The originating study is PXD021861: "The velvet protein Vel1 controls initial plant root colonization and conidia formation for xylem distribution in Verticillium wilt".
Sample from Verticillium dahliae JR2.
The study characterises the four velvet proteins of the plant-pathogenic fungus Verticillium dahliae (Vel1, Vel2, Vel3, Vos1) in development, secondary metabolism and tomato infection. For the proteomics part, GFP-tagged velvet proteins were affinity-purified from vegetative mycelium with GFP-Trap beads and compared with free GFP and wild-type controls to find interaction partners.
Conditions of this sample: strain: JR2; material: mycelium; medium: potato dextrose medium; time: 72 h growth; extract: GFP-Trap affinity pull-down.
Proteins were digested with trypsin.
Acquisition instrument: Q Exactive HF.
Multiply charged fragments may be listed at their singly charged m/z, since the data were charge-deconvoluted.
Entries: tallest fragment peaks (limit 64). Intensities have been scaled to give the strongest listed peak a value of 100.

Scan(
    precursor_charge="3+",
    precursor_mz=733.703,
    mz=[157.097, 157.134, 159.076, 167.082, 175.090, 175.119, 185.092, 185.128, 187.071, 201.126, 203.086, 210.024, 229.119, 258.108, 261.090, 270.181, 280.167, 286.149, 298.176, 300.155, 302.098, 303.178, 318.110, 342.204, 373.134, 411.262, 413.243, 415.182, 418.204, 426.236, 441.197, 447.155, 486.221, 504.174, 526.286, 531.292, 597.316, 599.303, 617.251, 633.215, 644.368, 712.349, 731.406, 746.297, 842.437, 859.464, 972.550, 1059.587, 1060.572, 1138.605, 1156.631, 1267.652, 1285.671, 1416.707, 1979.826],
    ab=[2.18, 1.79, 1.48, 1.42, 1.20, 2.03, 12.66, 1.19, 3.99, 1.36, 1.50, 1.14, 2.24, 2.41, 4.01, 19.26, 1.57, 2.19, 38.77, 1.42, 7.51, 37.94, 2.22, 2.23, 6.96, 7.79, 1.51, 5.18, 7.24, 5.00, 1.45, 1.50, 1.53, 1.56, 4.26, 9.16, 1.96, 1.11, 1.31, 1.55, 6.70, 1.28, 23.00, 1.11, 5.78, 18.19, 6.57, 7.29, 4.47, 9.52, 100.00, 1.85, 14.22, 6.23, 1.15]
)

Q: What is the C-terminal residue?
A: R, arginine.

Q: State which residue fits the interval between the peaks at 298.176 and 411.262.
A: Observed difference: 113.086. Matching residue: leucine or isoleucine (L/I). Residue mass: 113.084.

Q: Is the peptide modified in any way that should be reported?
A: Yes, this peptide has acetylation on the N-terminus.

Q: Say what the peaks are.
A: 175.119 = y1, 303.178 = y2, 418.204 = y3, 531.292 = y4, 644.368 = y5, 731.406 = y6, 859.464 = y7, 972.550 = y8, 1059.587 = y9, 1156.631 = y10, 1285.671 = y11, 1416.707 = y12, 185.092 = b2, 298.176 = b3, 411.262 = b4, 526.286 = b5, 597.316 = b6, 712.349 = b7, 286.149 = y2-NH3, 842.437 = y7-NH3, 1138.605 = y10-H2O, 1267.652 = y11-H2O, 167.082 = b2-H2O, 280.167 = b3-H2O, 157.097 = a2, 270.181 = a3, 157.134 = internal-AI-CO, 159.076 = internal-DA-CO, 175.090 = internal-AM-CO, 185.128 = internal-AI, 187.071 = internal-DA, 201.126 = internal-SL, 203.086 = internal-AM, 229.119 = internal-LD, 258.108 = internal-ADA, 261.090 = internal-ME, 300.155 = internal-LDA, 302.098 = internal-DAD, 318.110 = internal-DAM, 342.204 = internal-ILD, 373.134 = internal-DADA, 413.243 = internal-AILD, 415.182 = internal-LDAD, 426.236 = internal-PSLQ, 447.155 = internal-DAME

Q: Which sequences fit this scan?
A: [+42.0106]-AAILDADAMEPSLQSLLDQR [0.99]